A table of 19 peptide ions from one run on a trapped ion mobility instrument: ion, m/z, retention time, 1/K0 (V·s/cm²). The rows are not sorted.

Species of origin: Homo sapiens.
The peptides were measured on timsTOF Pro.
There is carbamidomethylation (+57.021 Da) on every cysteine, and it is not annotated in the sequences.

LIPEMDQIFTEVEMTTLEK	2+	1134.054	106.0	1.259
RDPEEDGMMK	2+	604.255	20.1	0.872
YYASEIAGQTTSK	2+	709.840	34.1	0.972
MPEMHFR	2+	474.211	34.1	0.836
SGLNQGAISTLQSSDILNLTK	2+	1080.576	80.7	1.257
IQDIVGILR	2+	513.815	64.0	0.860
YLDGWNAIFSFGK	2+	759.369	96.4	1.007
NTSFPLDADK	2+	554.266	40.8	0.877
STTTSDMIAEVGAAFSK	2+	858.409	79.0	1.087
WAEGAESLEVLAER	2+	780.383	67.9	1.025
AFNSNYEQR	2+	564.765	22.7	0.871
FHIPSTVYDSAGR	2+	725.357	48.2	0.997
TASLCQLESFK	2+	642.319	54.1	0.940
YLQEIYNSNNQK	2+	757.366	37.4	1.017
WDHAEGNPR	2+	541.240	13.8	0.871
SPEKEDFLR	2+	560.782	28.1	0.892
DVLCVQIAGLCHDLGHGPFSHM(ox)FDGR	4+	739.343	77.4	0.945
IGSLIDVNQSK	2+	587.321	44.1	0.900
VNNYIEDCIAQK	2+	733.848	46.9	1.000